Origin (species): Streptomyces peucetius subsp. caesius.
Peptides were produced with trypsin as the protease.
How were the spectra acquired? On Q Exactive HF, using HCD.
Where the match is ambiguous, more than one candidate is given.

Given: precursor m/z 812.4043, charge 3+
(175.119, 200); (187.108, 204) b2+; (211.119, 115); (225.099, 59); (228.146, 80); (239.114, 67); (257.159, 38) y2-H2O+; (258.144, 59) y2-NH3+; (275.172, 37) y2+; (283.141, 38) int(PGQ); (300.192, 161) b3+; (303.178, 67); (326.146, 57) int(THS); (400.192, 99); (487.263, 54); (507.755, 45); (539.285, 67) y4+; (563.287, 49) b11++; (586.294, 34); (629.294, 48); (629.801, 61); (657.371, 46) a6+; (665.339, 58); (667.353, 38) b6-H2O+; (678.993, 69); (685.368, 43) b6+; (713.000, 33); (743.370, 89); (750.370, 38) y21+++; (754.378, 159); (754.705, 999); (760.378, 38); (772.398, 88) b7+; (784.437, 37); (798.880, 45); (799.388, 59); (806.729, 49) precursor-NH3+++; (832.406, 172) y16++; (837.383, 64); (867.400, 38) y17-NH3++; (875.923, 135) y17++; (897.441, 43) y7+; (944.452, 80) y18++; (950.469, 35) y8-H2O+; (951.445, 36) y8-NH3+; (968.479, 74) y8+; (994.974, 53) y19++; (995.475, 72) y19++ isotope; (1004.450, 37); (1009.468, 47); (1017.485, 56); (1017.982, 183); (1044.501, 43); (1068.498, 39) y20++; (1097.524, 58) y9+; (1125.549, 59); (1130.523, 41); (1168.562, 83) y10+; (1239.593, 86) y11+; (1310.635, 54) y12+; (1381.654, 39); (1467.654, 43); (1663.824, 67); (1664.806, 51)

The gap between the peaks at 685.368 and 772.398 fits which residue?
Gap: 87.030 | Match: serine (S) | Residue mass: 87.032

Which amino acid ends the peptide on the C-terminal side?
Lysine, written K.

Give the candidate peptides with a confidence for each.
SVLFTHSPGQAAAAEASRDTYQK, confident, 99%